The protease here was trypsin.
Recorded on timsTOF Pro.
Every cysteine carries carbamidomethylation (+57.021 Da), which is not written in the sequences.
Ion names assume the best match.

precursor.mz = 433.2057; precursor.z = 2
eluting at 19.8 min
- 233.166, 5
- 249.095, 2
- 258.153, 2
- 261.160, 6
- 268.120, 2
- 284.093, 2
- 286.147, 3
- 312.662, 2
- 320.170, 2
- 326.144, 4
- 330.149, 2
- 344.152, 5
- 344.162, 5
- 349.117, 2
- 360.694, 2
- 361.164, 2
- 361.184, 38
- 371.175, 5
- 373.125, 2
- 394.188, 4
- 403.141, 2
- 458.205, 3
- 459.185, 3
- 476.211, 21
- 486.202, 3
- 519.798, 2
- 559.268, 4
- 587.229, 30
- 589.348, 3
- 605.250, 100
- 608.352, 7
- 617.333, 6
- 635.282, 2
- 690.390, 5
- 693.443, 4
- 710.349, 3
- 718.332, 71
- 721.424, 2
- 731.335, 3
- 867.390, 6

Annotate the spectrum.
361.184 [y3] | 476.211 [y4] | 605.250 [y5] | 718.332 [y6] | 261.160 [b2] | 286.147 [y2-H2O] | 344.152 [y3-NH3] | 458.205 [y4-H2O] | 459.185 [y4-NH3] | 233.166 [a2]

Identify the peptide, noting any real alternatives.
FLEDGER (confidence 98%)

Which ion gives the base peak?
It is y5 at m/z 605.250: the last 5 residues (EDGER), charge 1+.

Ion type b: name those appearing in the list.
b2.

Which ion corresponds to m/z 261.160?
Assignment for m/z 261.160: b2, i.e. the first 2 residues (FL), charge 1+.

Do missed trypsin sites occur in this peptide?
None were missed.